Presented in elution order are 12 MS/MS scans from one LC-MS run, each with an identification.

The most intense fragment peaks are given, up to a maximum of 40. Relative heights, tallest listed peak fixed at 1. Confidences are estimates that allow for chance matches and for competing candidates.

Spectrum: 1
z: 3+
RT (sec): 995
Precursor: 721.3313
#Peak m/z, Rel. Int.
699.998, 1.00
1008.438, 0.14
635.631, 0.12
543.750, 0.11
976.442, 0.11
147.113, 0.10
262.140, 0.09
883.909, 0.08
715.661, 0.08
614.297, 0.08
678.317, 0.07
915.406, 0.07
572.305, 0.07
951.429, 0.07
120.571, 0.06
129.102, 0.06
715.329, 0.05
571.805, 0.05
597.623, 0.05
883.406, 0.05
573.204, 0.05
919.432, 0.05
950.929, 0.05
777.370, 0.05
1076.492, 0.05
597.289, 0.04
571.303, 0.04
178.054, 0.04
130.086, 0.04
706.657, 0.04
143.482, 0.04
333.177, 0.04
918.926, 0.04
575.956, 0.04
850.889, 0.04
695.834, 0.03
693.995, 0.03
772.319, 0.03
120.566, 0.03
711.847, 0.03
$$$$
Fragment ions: 699.998 p-CH4SO+++ | 1008.438 b19++ | 635.631 y17+++ | 543.750 b10++ | 147.113 y1+ | 262.140 y2+ | 715.661 p-NH3+++ | 678.317 b13++ | 915.406 b17++ | 951.429 b18++ isotope | 129.102 y1-H2O+ | 715.329 p-H2O+++ | 950.929 b18++ | 777.370 b15++ | 1076.492 y10+ | 130.086 y1-NH3+ | 333.177 y3+ | 850.889 b16++ | 695.834 y13++ | 772.319 b7+
Peptide: AADDRNETGRPATPTM[+15.9949]EADK
Conf.: 90%
PTMs: oxidation on M16
Protein's organism: Caenorhabditis elegans
Residues whose order the peaks leave open: A1-D3, D4-E7, T8-R10, P11-T13, P14-T15

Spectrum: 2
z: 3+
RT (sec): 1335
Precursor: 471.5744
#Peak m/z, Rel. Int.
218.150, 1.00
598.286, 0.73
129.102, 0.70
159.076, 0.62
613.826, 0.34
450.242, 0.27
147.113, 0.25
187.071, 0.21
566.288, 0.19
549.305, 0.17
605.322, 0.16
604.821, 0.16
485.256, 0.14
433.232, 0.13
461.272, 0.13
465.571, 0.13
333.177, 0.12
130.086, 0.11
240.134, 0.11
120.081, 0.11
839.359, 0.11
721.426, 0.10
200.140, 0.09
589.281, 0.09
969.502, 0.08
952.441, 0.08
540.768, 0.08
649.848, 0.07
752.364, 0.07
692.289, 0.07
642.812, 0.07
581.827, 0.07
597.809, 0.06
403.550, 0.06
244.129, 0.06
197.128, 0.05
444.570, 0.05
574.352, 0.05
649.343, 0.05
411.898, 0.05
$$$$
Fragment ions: 218.150 y2+ | 598.286 b10++ | 129.102 y1-H2O+ | 159.076 a2+ | 613.826 y10++ | 450.242 p-CH4SO+++ | 147.113 y1+ | 187.071 b2+ | 549.305 y9++ | 605.322 y10-H2O++ isotope | 604.821 y10-H2O++ | 485.256 y8++ | 433.232 y11+++ | 461.272 y4+ | 465.571 p-H2O+++ | 333.177 y3+ | 130.086 y1-NH3+ | 120.081 immonium F | 839.359 b7+ | 721.426 y6+ | 200.140 y2-H2O+ | 589.281 b10-H2O++ | 969.502 y8+ | 952.441 b8+ | 540.768 b9++ | 649.848 y11++ isotope | 692.289 b6+ | 581.827 y10-CH4SO++ | 244.129 internal KD | 574.352 y5+ | 649.343 y11++
Peptide: DAEKTM[+15.9949]FLKDAK
Conf.: 99%
PTMs: oxidation on M6
Protein's organism: Caenorhabditis elegans
Residues whose order the peaks leave open: T5-M6

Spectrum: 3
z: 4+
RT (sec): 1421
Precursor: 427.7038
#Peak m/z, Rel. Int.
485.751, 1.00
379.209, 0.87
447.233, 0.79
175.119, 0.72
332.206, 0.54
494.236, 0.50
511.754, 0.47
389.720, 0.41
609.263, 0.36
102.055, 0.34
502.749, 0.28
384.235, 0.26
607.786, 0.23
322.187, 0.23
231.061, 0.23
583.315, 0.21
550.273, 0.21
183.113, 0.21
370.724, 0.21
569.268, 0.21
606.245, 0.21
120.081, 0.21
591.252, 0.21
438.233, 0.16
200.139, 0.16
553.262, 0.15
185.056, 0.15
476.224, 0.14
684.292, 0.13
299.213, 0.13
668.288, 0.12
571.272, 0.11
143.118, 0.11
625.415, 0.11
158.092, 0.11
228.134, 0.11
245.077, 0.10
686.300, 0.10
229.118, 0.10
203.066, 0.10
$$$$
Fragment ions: 485.751 b8++ | 379.209 y3+ | 175.119 y1+ | 494.236 y4+ | 609.263 y5+ | 102.055 immonium E | 384.235 internal RQV | 607.786 b10++ | 322.187 y2+ | 231.061 internal DD | 550.273 b9++ | 370.724 b6++ | 120.081 immonium F | 591.252 y5-H2O+ | 200.139 internal QV-CO | 476.224 y4-H2O+ | 625.415 b5+ | 158.092 y1-NH3+ | 228.134 internal QV | 245.077 internal DE | 229.118 internal LD | 203.066 internal DD-CO
Peptide: KRQVLDDDEDDGFR
Conf.: 99%
PTMs: none
Protein's organism: Caenorhabditis elegans
Residues whose order the peaks leave open: K1-L5

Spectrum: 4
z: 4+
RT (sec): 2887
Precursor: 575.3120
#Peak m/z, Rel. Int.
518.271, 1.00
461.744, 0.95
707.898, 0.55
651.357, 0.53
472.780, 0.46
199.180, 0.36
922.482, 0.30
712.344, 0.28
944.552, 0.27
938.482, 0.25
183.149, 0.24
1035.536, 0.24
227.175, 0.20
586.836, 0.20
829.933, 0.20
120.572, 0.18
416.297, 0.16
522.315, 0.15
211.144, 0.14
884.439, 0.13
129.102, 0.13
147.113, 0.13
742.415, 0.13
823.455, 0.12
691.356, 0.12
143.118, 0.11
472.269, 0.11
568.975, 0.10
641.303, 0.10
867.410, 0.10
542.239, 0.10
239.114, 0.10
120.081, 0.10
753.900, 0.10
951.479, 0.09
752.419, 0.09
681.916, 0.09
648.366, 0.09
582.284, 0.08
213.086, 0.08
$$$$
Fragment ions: 707.898 y12++ | 651.357 y11++ | 472.780 y8++ | 199.180 a2+ | 944.552 y8+ | 227.175 b2+ | 586.836 y10++ | 829.933 y14++ | 416.297 y3+ | 522.315 y9++ | 884.439 b8+ | 129.102 y1-H2O+ | 147.113 y1+ | 691.356 y18+++ | 472.269 y12+++ | 867.410 b8-NH3+ | 951.479 y16++
Peptide: ILGLNEDEIEEVPSKTDLRK
Conf.: 99%
PTMs: none
Protein's organism: Caenorhabditis elegans
Residues whose order the peaks leave open: G3-L4, N5-E6, D7-E8, P13-D17, L18-R19

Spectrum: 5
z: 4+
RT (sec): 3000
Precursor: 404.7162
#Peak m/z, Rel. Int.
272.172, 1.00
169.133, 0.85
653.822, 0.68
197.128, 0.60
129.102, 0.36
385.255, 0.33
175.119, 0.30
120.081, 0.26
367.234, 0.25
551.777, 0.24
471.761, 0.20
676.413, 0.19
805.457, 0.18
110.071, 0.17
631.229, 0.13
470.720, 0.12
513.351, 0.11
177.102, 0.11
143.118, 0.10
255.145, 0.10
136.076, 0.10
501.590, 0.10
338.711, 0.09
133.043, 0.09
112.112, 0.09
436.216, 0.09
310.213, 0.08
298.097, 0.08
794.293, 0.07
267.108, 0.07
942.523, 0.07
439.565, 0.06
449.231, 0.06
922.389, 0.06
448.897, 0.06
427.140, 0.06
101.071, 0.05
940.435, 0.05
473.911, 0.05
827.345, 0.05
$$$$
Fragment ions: 272.172 y2+ | 385.255 y3+ | 175.119 y1+ | 471.761 y8++ | 513.351 y4+ | 255.145 y2-NH3+ | 942.523 y8+
Peptide: VLAESSSSNPMKLPR
Conf.: 90%
PTMs: none
Protein's organism: Caenorhabditis elegans
Residues whose order the peaks leave open: V1-S7, S8-M11

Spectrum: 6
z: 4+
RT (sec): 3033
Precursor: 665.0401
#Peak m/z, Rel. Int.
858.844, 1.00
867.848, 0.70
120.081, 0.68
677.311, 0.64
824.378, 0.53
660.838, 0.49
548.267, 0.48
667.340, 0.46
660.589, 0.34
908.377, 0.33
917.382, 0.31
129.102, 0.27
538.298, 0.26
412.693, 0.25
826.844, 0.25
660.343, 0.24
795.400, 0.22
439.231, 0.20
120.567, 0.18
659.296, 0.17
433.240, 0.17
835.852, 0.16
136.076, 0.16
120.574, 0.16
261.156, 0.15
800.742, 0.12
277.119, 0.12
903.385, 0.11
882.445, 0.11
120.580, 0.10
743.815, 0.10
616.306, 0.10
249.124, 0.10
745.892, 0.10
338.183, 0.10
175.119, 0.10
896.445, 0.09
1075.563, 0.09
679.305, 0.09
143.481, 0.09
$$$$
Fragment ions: 858.844 b14-H2O++ | 867.848 b14++ | 120.081 immonium F | 677.311 y6+ | 824.378 y7+ | 548.267 y5+ | 908.377 b15-H2O++ | 917.382 b15++ | 129.102 y1-H2O+ | 412.693 y7++ | 659.296 y6-H2O+ | 433.240 y4+ | 136.076 immonium Y | 261.156 y2+ | 277.119 internal FE | 743.815 b12-H2O++ | 249.124 internal FE-CO | 679.305 y17+++
Peptide: EAYEEHEARM[+15.9949]LEDDVFEDTANK
Conf.: 90%
PTMs: oxidation on M10
Protein's organism: Caenorhabditis elegans
Residues whose order the peaks leave open: E1-E5, H6-D14, T19-A20, N21-K22

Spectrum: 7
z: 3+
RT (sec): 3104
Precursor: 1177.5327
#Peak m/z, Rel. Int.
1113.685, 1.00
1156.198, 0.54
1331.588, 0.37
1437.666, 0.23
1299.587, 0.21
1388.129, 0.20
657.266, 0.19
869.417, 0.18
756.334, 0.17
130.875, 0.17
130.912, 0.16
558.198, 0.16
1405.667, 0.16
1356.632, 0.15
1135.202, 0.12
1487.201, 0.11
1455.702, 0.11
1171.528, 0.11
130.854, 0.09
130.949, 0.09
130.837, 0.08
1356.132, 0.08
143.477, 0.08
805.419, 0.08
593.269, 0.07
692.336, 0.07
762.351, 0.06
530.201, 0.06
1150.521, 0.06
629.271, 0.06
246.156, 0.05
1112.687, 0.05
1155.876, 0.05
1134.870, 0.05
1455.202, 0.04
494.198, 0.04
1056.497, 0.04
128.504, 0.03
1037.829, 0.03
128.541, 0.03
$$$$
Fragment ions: 1156.198 p-CH4SO+++ | 1331.588 y21++ | 1437.666 y23++ | 1299.587 b22++ | 1388.129 y22++ | 657.266 b6+ | 869.417 b8+ | 756.334 b7+ | 558.198 b5+ | 1405.667 y23-CH4SO++ | 1356.632 y22-CH4SO++ isotope | 1487.201 y24++ | 1455.702 y24-CH4SO++ isotope | 1171.528 p-H2O+++ | 1356.132 y22-CH4SO++ | 805.419 b8-CH4SO+ | 593.269 b6-CH4SO+ | 692.336 b7-CH4SO+ | 762.351 y12++ | 530.201 a5+ | 629.271 a6+ | 246.156 y2+ | 1455.202 y24-CH4SO++ | 494.198 b5-CH4SO+ | 1056.497 y26+++
Peptide: M[+15.9949]TDGHVVLPYEC[+57.0215]ISM[+15.9949]IEPHREAYEEHEAR
Conf.: 90%
PTMs: oxidation on M1, carbamidomethylation on C12 and oxidation on M15
Protein's organism: Caenorhabditis elegans
Residues whose order the peaks leave open: M1-D3, G4-H5, P9-E17, P18-A22, Y23-E27, A28-R29

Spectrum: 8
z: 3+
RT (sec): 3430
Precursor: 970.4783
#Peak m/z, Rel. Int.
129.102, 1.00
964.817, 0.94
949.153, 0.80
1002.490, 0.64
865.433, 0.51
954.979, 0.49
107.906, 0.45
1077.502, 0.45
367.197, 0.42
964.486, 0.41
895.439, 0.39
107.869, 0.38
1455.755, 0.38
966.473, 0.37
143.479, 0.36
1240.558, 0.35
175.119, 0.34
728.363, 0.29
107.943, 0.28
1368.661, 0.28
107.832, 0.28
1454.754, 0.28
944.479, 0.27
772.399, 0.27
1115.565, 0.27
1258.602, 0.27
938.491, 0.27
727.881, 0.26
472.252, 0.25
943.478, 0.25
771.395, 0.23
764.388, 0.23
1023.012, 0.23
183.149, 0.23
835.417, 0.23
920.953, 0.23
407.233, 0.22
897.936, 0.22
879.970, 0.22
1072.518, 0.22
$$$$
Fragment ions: 129.102 y1-H2O+ | 964.817 p-NH3+++ | 949.153 p-CH4SO+++ | 1002.490 y8+ | 865.433 y7+ | 1077.502 b9+ | 964.486 p-H2O+++ | 1455.755 y12+ isotope | 1240.558 b10+ | 1368.661 b11+ | 1454.754 y12+ | 1115.565 y9+ | 938.491 y8-CH4SO+ | 727.881 y12++ | 771.395 y13++ | 764.388 y6+ | 1023.012 b17++ | 407.233 y3+ | 897.936 b15++
Peptide: KVGELNC[+57.0215]FEYKSPLEIHTIEDM[+15.9949]IK
Conf.: 90%
PTMs: carbamidomethylation on C7 and oxidation on M22
Protein's organism: Caenorhabditis elegans
Residues whose order the peaks leave open: K1-E9, P13-E15, I19-D21, M22-K24

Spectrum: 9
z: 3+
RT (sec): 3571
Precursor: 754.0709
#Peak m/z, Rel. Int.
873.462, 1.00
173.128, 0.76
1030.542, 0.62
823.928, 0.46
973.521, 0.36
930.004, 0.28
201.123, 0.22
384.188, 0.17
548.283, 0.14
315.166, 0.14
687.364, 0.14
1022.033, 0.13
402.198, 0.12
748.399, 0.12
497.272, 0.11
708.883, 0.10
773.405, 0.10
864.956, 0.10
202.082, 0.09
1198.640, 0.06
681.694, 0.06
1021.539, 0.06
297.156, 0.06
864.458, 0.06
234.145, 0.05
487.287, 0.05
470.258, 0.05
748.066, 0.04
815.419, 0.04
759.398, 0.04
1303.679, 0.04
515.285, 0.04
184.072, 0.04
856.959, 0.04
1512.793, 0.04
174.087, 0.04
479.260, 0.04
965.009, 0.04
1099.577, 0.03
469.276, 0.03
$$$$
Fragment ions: 873.462 y14++ | 173.128 a2+ | 1030.542 y17++ | 823.928 y13++ | 973.521 y16++ | 930.004 y15++ | 201.123 b2+ | 384.188 b4-H2O+ | 548.283 y4+ | 315.166 b3+ | 687.364 y17+++ | 1022.033 y17-NH3++ | 402.198 b4+ | 748.399 p-NH3+++ | 497.272 b5-H2O+ | 708.883 y11++ | 773.405 y12++ | 864.956 y14-NH3++ | 202.082 internal NS | 1021.539 y17-H2O++ | 297.156 b3-H2O+ | 864.458 y14-H2O++ | 234.145 y2+ | 487.287 a5+ | 748.066 p-H2O+++ | 815.419 y13-NH3++ | 1303.679 y10+ | 515.285 b5+ | 184.072 internal NS-H2O | 856.959 b15++ | 174.087 internal NS-CO | 965.009 y16-NH3++
Peptide: SLNSIVTELENKRIDWQSK
Conf.: 99%
PTMs: none
Protein's organism: Caenorhabditis elegans
Residues whose order the peaks leave open: S1-L2, E10-D15, W16-Q17, S18-K19

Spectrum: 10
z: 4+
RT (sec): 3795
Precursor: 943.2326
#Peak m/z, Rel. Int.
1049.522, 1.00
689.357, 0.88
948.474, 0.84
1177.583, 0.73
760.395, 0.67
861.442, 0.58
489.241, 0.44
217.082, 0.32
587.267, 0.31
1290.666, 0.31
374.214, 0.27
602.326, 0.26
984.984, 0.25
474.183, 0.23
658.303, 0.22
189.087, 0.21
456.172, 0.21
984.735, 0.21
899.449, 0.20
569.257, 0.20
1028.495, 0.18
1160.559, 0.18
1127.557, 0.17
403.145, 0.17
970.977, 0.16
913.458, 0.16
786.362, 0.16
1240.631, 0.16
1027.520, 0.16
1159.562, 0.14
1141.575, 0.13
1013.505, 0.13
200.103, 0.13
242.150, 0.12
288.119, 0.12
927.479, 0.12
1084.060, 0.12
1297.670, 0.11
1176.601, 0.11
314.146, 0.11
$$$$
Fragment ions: 1049.522 y10+ | 689.357 y6+ | 948.474 y9+ | 1177.583 y11+ | 760.395 y7+ | 861.442 y8+ | 489.241 y4+ | 217.082 b2+ | 587.267 b6+ | 1290.666 y12+ | 374.214 y3+ | 602.326 y5+ | 474.183 b5+ | 658.303 b7+ | 189.087 a2+ | 456.172 b5-H2O+ | 899.449 b9+ | 569.257 b6-H2O+ | 1028.495 b10+ | 1160.559 y11-NH3+ | 1127.557 b11+ | 403.145 b4+ | 970.977 b19++ | 913.458 b18++ | 786.362 b8+ | 1240.631 b24++ | 1027.520 b20++ | 1159.562 y11-H2O+ | 200.103 internal AQ | 242.150 internal QL | 288.119 b3+ | 1084.060 b21++ | 1176.601 b23++ | 314.146 internal NAQ
Peptide: SEADALAQLEVGEDVKGIDIINAQLQTSTASIDAQR
Conf.: 99%
PTMs: none
Protein's organism: Caenorhabditis elegans
Residues whose order the peaks leave open: S1-E2, G12-I18, N22-A23, A34-R36

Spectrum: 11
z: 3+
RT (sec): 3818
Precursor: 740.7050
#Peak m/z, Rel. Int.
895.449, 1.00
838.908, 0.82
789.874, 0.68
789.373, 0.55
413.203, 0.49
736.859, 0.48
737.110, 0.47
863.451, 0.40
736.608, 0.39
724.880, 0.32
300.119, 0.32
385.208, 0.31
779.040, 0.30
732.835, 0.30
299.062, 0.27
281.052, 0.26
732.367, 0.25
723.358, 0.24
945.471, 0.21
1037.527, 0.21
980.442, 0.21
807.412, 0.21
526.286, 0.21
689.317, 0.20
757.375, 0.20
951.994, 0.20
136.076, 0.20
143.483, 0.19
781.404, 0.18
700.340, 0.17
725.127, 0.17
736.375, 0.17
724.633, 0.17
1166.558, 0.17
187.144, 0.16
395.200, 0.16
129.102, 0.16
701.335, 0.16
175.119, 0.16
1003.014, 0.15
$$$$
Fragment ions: 895.449 y15++ | 838.908 y14++ | 789.874 y13++ isotope | 789.373 y13++ | 413.203 b4-H2O+ | 863.451 y15-CH4SO++ | 300.119 b3-H2O+ | 732.835 y12++ | 1037.527 y18-NH3++ | 980.442 y8+ | 526.286 b5-H2O+ | 689.317 y11++ | 757.375 y13-CH4SO++ | 951.994 y16++ | 175.119 y1+
Peptide: ESTILVLSHLM[+15.9949]SNDM[+15.9949]IQTR
Conf.: 90%
PTMs: oxidation on M11 and oxidation on M15
Protein's organism: Caenorhabditis elegans
Residues whose order the peaks leave open: E1-T3, H9-M11, S12-T18

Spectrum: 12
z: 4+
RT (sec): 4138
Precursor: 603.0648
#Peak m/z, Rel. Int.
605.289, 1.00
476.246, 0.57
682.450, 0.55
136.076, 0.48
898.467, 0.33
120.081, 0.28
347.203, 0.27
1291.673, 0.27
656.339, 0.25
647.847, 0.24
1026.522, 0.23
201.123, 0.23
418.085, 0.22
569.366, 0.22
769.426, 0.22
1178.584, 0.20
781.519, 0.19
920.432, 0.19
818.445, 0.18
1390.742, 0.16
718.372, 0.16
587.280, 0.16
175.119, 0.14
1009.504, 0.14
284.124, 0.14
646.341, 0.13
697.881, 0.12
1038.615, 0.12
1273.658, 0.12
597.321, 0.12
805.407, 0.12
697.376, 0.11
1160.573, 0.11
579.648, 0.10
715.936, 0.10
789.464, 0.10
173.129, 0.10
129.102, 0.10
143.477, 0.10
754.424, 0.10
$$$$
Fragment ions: 605.289 y5+ | 476.246 y4+ | 136.076 immonium Y | 120.081 immonium F | 347.203 y3+ | 1291.673 b10+ | 201.123 internal SL | 1178.584 b9+ | 920.432 y8+ | 1390.742 b11+ | 718.372 y6+ | 587.280 y5-H2O+ | 175.119 y1+ | 646.341 b10++ | 1273.658 b10-H2O+ | 805.407 y7+ | 1160.573 b9-H2O+ | 173.129 internal SL-CO
Peptide: EFYFLIHDILVVDSLEEATR
Conf.: 99%
PTMs: none
Protein's organism: Caenorhabditis elegans
Residues whose order the peaks leave open: E1-I9, A18-T19

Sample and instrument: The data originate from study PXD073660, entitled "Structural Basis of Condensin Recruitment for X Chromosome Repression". Taxon: Caenorhabditis elegans. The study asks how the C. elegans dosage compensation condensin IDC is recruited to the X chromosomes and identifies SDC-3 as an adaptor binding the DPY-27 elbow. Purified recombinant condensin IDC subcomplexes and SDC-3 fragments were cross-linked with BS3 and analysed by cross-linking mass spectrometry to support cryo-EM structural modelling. For digestion, trypsin was used. Note that the instrument was Orbitrap Ascend.